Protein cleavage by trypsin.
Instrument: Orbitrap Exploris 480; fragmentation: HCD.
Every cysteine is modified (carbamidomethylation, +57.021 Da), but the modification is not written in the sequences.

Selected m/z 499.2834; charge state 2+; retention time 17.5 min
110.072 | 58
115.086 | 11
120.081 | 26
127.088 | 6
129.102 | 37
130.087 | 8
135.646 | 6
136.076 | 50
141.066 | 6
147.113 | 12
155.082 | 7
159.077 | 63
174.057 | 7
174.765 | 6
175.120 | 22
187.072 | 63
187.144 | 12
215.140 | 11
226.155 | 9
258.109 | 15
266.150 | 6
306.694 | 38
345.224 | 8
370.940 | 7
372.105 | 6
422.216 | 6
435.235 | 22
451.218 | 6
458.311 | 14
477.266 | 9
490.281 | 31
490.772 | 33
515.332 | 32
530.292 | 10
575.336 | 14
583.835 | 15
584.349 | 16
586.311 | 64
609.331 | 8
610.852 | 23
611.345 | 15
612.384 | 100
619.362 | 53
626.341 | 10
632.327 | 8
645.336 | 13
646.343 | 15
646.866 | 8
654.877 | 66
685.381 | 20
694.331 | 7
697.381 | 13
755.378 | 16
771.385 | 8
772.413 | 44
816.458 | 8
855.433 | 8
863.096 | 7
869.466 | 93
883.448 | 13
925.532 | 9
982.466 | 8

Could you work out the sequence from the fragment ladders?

Neutral precursor mass: 996.552 Da, from m/z 499.2834 at charge 2+.

The y-ion series, read from the C-terminus, with a start of 19.018 (water plus a proton):
y1 175.120: +156.102 = R
y(n) 586.311: +411.191 = a gap, left open
y(n) 685.381: +99.070 = V
y(n) 772.413: +87.032 = S
y(n) 869.466: +97.053 = P
MH+ - last y ion: 128.09 = K

Sequence with mass gaps: KPSV{411.191}R.

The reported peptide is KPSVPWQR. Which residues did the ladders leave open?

PWQ weighs 411.191, for the gap of 411.191.
Peptide mass: 996.550 Da (calculated).

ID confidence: very high, 98%
Ions assigned:
ion	m/z
y1	175.120
y4	586.311
y5	685.381
y6	772.413
y7	869.466
y7^2	435.235
b2	226.155
parent-18^2	490.281
parent-17^2	490.772